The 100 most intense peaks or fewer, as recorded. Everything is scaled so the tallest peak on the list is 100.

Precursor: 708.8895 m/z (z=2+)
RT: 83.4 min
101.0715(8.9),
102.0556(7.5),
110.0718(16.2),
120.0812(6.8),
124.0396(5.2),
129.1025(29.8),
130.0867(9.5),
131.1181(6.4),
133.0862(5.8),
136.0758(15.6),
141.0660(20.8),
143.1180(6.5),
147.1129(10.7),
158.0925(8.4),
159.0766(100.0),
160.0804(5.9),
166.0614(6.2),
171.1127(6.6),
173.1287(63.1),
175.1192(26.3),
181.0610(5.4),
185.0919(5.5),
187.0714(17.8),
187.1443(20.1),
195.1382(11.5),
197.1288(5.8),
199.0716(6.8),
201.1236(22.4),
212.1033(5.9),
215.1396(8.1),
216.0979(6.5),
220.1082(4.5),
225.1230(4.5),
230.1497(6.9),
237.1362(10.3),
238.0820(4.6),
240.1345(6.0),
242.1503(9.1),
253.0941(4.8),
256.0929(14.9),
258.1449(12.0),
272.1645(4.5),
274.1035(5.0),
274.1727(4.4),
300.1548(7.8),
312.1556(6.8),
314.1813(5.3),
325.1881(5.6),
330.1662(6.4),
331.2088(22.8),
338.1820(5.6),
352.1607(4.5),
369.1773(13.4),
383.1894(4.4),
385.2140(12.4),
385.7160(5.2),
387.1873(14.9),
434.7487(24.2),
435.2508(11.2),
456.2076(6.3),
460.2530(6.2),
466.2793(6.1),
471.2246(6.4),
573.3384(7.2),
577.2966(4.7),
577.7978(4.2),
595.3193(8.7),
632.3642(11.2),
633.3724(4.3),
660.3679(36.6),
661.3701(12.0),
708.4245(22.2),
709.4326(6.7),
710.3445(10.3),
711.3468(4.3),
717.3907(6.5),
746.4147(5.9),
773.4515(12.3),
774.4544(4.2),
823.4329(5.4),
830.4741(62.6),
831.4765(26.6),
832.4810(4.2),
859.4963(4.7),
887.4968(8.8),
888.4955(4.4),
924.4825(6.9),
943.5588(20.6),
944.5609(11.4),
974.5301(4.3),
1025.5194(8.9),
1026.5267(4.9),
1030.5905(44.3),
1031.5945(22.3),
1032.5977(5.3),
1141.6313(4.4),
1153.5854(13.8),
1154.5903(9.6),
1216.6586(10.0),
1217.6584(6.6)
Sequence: (+57.02)-SLESLGISLEGVR
Reliability: 70%
Peak labels: 102.0556 imm E | 158.0925 y1-NH3 | 175.1192 y1 | 230.1497 a2 | 240.1345 b2-H2O | 258.1449 b2 | 300.1548 int(LEG) | 312.1556 int(LES-H2O) | 314.1813 y3-NH3 | 330.1662 int(LES) | 331.2088 y3 | 369.1773 b3-H2O | 387.1873 b3 | 456.2076 b4-H2O | 460.2530 y4 | 573.3384 y5 | 660.3679 y6 | 661.3701 y6 iso1 | 773.4515 y7 | 774.4544 y7 iso1 | 830.4741 y8 | 831.4765 y8 iso1 | 832.4810 y8 iso2 | 943.5588 y9 | 944.5609 y9 iso1 | 1030.5905 y10 | 1031.5945 y10 iso1 | 1032.5977 y10 iso2 | 1141.6313 y11-H2O

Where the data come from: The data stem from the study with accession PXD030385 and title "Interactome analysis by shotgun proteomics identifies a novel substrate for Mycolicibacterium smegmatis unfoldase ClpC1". Source species: Mycolicibacterium smegmatis MC2 155. Recorded for this sample: strain: MC2155; treatment: anti-FLAG co-immunoprecipitation. Digestion: trypsin. Recorded on Q Exactive.